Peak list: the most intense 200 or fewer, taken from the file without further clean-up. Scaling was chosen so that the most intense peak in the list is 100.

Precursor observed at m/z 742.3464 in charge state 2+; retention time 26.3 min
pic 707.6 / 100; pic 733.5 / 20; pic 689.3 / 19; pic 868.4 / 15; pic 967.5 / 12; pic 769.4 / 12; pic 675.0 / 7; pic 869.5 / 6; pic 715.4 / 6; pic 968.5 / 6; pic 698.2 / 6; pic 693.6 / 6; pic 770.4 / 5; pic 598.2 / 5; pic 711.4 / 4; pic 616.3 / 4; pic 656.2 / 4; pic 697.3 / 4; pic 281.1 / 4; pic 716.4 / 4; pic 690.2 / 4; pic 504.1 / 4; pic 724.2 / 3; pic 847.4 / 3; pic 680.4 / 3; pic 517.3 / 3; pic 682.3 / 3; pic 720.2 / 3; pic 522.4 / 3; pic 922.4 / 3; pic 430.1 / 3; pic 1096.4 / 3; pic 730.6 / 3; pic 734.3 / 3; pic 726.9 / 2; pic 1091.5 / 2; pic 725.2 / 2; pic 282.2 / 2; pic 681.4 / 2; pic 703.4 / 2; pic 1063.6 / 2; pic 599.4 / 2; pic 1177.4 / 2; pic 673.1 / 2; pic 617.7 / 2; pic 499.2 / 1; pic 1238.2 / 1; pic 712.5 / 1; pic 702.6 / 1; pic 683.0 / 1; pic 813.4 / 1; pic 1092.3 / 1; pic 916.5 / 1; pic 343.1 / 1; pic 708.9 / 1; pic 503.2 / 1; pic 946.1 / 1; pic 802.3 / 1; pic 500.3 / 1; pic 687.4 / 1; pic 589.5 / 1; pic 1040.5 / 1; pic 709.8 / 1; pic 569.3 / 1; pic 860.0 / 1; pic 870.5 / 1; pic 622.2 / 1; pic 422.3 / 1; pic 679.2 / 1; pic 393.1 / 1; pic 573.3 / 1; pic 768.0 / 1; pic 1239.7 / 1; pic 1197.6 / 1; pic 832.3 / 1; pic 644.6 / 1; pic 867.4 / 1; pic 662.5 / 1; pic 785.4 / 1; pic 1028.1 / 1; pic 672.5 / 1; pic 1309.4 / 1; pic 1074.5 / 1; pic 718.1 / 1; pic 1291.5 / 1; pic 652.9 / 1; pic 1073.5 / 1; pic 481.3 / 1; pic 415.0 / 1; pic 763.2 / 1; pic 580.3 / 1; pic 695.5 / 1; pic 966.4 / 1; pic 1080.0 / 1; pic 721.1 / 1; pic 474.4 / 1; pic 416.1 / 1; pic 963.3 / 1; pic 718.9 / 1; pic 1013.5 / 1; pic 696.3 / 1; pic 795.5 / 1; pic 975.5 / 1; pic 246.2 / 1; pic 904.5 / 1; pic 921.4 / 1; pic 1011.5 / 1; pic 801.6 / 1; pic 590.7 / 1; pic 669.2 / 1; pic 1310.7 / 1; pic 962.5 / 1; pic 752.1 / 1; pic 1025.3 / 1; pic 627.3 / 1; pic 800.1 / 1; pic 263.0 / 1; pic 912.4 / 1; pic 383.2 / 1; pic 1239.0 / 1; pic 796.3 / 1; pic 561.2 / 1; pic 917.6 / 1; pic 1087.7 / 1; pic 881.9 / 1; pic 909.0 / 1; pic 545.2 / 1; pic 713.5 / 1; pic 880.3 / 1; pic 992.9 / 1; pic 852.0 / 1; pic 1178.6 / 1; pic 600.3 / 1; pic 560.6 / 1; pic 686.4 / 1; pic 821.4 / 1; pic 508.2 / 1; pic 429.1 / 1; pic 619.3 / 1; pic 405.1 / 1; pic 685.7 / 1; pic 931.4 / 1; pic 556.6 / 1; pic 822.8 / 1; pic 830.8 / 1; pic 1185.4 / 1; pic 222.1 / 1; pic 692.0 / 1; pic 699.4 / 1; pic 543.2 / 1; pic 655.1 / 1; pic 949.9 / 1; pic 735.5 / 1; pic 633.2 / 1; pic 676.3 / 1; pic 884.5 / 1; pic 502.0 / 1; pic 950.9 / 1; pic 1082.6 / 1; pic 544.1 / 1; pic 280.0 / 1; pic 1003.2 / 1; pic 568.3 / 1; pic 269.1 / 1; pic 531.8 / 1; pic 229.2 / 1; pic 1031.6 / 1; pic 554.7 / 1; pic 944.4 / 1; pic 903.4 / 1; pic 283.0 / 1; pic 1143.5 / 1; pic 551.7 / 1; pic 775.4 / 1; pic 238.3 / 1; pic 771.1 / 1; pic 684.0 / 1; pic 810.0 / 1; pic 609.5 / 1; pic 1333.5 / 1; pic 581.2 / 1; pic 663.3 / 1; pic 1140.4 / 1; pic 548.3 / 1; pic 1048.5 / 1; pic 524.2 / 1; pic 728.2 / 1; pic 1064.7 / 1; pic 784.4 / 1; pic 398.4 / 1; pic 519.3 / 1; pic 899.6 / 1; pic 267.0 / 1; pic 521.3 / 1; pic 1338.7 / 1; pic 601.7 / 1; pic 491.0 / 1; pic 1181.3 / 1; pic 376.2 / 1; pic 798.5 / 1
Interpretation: ATNTEVVSC(+57.02)EFAR - near certain, 99%
Modifications: carbamidomethylation on C9 | Error: +0.6 ppm | Share of listed intensity explained: 29% | Backbone bonds with an ion: 8 of 12 | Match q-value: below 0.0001 | Species: Eubacterium limosum | Measured neutral mass: 1482.678 Da | Order not shown by the fragments: A1-T2, N3-T4, F11-R13
Annotated peaks: y4 = 522.4, y5 = 682.3, y6 = 769.4, y7 = 868.4, y8 = 967.5, y9 = 1096.4, y11^2 = 656.2, b5 = 517.3, b6 = 616.3, b7 = 715.4, b10 = 1091.5, b6-H2O = 598.2, b7-H2O = 697.3, b7-NH3 = 698.2, parent-H2O^2 = 733.5, b6-H2O+i = 599.4, b7-NH3+i = 699.4, b7+i = 716.4, y6+i = 770.4, y7+i = 869.5, y8+i = 968.5

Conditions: Sampled organism(s): Eubacterium limosum. Sample details: strain: ATCC 8486; genome: CP019962.1; material: cells; treatment: gamma-butyrobetaine as growth substrate; dose: 50 mM; medium: defined anaerobic low salt medium. Cleaved with trypsin. Instrument: Orbitrap Fusion. Fragment m/z values are accurate only to about 0.5.